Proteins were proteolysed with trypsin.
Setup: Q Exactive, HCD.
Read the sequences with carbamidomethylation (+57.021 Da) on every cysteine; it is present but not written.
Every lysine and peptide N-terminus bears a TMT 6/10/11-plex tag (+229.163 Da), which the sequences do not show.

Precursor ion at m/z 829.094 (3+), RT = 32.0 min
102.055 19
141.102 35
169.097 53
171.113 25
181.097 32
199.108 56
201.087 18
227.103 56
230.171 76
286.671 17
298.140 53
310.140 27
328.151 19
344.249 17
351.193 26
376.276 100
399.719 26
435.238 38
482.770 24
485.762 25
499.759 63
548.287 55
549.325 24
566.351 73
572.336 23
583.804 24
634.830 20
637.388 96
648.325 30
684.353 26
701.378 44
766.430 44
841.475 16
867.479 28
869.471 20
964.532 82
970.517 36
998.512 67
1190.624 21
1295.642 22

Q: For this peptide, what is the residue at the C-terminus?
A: Lysine (K).

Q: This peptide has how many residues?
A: 18 amino acid residues.

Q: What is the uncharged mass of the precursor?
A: 2484.260 Da, from (m/z − 1.00728) × 3.

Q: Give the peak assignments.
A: 376.276 = y(1)+ +K, 566.351 = y(2)+ +W[+3.9949], 637.388 = y(3)+ +A, 766.430 = y(4)+ +E, 867.479 = y(5)+ +T, 964.532 = y(6)+ +P, 482.770 = y(6)++, 1190.624 = y(8)+ +PE, 572.336 = b(3)+ +RGE, 286.671 = b(3)++, 701.378 = b(4)+ +E, 351.193 = b(4)++, 399.719 = b(5)++ +P, 869.471 = b(6)+ +A, 435.238 = b(6)++, 998.512 = b(7)+ +E, 499.759 = b(7)++, 548.287 = b(8)++ +P, 583.804 = b(9)++ +A, 1295.642 = b(10)+ +E, 648.325 = b(10)++, 549.325 = y(2)-NH3+, 684.353 = b(4)-NH3+, 841.475 = a(6)+, 970.517 = a(7)+, 141.102 = int. PA-CO, 169.097 = int. PA, 171.113 = int. PT-CO, 181.097 = int. PT-H2O, 199.108 = int. PT, 201.087 = int. AE, 227.103 = int. EP, 298.140 = int. EPA, 310.140 = int. EPT-H2O, 328.151 = int. EPT, 102.055 = imm E, 230.171 = tag ion

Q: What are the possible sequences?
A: RGEEPAEPAEPEPTEAW[+3.9949]K 90%

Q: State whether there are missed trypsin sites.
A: After R1; 1 in total.

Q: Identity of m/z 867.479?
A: The peak at m/z 867.479 is the ion y(5)+, which here means the last 5 residues (TEAWK), charge 1+.

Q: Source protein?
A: Protein 4.1 (Epb41, P48193), residues 592 to 609.